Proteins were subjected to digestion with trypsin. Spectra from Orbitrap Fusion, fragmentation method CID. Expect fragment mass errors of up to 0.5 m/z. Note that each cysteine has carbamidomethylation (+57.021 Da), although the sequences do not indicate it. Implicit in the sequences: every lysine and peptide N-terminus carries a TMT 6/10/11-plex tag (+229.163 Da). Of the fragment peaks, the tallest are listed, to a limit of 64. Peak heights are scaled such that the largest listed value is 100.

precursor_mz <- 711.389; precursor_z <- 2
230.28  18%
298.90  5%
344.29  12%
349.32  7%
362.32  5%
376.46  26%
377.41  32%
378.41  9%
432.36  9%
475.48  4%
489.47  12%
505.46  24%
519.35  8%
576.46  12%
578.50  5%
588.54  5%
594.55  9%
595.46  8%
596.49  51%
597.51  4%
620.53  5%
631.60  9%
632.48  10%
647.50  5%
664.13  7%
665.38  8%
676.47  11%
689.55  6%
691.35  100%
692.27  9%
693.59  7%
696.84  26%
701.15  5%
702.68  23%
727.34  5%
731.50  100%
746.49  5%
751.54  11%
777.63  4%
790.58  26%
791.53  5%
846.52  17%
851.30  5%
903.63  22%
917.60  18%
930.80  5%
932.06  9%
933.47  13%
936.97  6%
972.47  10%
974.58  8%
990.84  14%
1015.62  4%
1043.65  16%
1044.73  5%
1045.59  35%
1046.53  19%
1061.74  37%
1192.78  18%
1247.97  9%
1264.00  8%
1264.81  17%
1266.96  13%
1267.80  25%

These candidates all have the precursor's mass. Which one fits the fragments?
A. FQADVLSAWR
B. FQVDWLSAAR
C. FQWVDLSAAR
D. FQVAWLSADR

(A)
Count the b and y ions that match: 16 for A, 5 for B, 9 for C and 7 for D.

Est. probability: 99%
Matched peaks:
| m/z | ion |
|---|---|
| 344.29 | y2-NH3 |
| 349.32 | a1 |
| 377.41 | b1 |
| 378.41 | b1 isotope |
| 432.36 | y3 |
| 505.46 | b2 |
| 519.35 | y4 |
| 576.46 | b3 |
| 632.48 | y5 |
| 691.35 | b4 |
| 692.27 | b4 isotope |
| 702.68 | parent-H2O 2+ |
| 731.50 | y6 |
| 790.58 | b5 |
| 791.53 | b5 isotope |
| 846.52 | y7 |
| 903.63 | b6 |
| 917.60 | y8 |
| 990.84 | b7 |
| 1043.65 | b8-H2O |
| 1045.59 | y9 |
| 1046.53 | y9 isotope |
| 1061.74 | b8 |
| 1247.97 | b9 |